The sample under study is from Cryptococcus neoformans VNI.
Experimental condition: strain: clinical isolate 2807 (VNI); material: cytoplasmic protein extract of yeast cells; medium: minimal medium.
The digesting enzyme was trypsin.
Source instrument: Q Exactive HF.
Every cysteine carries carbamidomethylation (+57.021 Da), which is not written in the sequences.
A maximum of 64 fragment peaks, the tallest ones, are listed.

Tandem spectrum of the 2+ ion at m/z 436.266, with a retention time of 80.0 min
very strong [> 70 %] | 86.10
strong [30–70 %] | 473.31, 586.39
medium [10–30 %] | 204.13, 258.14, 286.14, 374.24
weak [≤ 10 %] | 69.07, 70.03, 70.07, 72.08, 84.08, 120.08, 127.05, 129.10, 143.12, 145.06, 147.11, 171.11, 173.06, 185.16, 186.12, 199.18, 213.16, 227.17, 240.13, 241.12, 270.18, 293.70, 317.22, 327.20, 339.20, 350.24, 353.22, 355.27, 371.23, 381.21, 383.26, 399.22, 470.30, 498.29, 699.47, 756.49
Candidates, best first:
- N(deam)GIIVGIGK (confident, 99%)
Chemical formula: C39H70N10O12; Theoretical neutral mass: 870.5175 Da; Cleavages seen: 8 of 8; Taxon: Cryptococcus neoformans; Neutral mass: 870.517 Da; Order not shown by the fragments: none
Assigned peaks: 86.10: imm(L/I), 586.39: y6, 473.31: y5, 374.24: y4, 286.14: b3, 204.13: y2, 258.14: a3, 173.06: b2, 199.18: int. II-CO, 399.22: b4, 371.23: a4, 145.06: a2, 227.17: int. II, 317.22: y3, 143.12: int. GI-CO, 129.10: y1-H2O, 270.18: int. IVG, 699.47: y7, 147.11: y1, 186.12: y2-H2O, 381.21: b4-H2O, 213.16: int. IV, 383.26: int. GIIV, 185.16: int. IV-CO, 72.08: imm(V), 350.24: y7(2+), 171.11: int. GI, 84.08: imm(K-NH3), 470.30: a5, 756.49: y8, 293.70: y6(2+), 498.29: b5, 327.20: int. VGIG